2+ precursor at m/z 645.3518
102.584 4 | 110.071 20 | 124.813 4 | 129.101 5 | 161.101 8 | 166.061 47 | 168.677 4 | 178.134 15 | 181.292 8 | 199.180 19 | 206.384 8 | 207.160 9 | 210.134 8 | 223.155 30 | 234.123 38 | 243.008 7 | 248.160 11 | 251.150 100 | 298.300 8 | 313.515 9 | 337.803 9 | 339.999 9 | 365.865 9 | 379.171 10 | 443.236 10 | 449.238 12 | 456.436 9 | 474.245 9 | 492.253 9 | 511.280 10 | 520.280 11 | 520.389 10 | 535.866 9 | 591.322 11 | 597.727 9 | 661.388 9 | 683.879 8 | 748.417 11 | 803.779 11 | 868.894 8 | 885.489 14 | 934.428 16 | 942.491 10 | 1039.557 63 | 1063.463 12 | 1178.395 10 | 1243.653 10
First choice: LHPGHSLVSNTK
Chance of being right: 0.99
Precursor error: +0.2 ppm
Backbone bonds with an ion: 7 of 11
Order taken from the database: L1-H2, L7-V8, S9-N10, T11-K12
Ions assigned: 248.160 y2; 449.238 y4; 661.388 y6; 748.417 y7; 885.489 y8; 443.236 y8++; 942.491 y9; 1039.557 y10; 520.280 y10++; 251.150 b2; 129.101 y1-H2O; 511.280 y10-H2O++; 223.155 a2; 379.171 int PGHS; 492.253 int PGHSL; 591.322 int PGHSLV; 110.071 H immonium

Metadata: Sample details: run type: standard. Fragmented using HCD. These are synthetic peptides, not a digest.